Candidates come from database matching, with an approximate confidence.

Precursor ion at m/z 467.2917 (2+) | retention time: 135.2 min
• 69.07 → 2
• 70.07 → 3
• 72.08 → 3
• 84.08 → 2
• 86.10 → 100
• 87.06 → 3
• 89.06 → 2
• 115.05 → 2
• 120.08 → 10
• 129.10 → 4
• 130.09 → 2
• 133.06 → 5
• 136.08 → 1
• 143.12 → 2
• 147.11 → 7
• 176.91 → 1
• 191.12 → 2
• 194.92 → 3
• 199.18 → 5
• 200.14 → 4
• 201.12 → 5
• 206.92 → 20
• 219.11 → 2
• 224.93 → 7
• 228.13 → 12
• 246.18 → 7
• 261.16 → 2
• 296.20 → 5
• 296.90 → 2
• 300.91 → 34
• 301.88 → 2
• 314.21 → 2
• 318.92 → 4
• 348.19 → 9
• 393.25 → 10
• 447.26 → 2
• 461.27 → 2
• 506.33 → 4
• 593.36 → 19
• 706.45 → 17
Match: GGIISIFVK (confidence 0.99)
PTMs: none
Chemical formula: C45H76N10O11
Theoretical neutral mass: 932.5695 Da
Precursor error: -0.7 ppm
Matched intensity: 70%
Bond coverage: 7 of 8
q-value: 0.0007
Protein match: Ribosome biogenesis protein UTP30 (UTP30, P36144)
Protein positions: 237-245
Species: Saccharomyces cerevisiae
Observed mass: 932.569 Da
Annotated peaks: 86.10 (immonium L/I), 593.36 (y5), 706.45 (y6), 228.13 (b3), 120.08 (immonium F), 393.25 (y3), 348.19 (int(SIF)), 246.18 (y2), 147.11 (y1), 201.12 (int(IS)), 296.20 (int(IIS-H2O)), 200.14 (a3), 129.10 (y1-H2O), 506.33 (y4), 72.08 (immonium V), 87.06 (a2), 115.05 (b2), 84.08 (immonium K-NH3), 461.27 (int(ISIF)), 314.21 (int(IIS)), 447.26 (int(SIFV)), 261.16 (int(IF)), 130.09 (y1-NH3)

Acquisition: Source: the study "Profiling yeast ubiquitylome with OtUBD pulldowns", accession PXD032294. Sample source (organism): Saccharomyces cerevisiae. Recorded for this sample: material: whole cell lysate, affinity pulldown eluate; medium: YPD; time: mid-exponential phase. Cleaved with trypsin. The instrument in this experiment was Q Exactive.